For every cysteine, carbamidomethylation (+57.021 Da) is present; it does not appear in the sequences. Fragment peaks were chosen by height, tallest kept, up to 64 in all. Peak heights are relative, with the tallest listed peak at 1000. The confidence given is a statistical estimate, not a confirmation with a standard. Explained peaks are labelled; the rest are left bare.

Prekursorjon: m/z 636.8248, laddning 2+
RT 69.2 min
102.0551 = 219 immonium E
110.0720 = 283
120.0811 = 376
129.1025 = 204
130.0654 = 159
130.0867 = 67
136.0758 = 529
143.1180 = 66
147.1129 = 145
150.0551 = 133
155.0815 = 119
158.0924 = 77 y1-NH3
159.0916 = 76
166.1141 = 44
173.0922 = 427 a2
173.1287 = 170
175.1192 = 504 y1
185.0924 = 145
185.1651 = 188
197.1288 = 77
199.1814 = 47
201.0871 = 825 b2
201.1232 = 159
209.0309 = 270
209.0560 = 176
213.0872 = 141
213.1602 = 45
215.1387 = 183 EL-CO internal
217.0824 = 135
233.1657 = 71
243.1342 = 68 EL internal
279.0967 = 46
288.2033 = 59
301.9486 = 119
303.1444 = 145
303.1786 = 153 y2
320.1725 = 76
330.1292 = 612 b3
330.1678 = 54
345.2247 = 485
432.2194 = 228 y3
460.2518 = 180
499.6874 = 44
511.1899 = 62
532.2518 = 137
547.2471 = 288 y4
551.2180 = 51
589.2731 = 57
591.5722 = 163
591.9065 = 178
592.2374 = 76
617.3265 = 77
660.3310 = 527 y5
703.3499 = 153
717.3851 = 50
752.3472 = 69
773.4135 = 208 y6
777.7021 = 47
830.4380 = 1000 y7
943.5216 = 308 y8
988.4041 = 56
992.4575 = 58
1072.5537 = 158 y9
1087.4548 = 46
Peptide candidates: {"AEELGLLDEQR": 0.99}
Modified residues: none
Chemical formula: C53H89N15O21
Theoretical neutral mass: 1271.6357 Da
Error: -0.5 ppm
Share of listed intensity explained: 48%
Bond coverage: 9 of 10
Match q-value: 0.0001
Measured neutral mass: 1271.635 Da
Order not fixed by the main ion series: A1-E2

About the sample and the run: organism=Arabidopsis thaliana. Sample details: strain: Columbia-0; genotype: wild type. Protein cleavage by trypsin. Peptides were fragmented with HCD and the spectra were recorded on Q Exactive HF.